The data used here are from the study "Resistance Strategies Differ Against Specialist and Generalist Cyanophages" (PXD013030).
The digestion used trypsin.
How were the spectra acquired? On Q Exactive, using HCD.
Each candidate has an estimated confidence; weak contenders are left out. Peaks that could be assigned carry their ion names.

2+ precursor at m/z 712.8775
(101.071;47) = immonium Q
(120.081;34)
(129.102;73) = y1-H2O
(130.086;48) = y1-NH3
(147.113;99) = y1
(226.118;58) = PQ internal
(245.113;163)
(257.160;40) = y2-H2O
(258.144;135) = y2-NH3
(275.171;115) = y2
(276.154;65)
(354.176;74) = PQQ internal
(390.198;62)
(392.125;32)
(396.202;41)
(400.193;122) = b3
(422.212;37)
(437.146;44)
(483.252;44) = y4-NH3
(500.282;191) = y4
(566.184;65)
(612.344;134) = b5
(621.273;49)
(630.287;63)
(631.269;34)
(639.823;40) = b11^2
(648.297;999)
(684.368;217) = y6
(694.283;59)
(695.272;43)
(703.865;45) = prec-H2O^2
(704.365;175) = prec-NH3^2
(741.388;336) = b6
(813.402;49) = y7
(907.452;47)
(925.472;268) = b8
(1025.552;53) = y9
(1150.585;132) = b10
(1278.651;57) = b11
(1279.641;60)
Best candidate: RQDLVEPSPQQK
Est. probability: 99%
Other contenders: -
PTMs: none
Matched intensity: 57%
Bond coverage: 6 of 11
Neutral mass: 1423.740 Da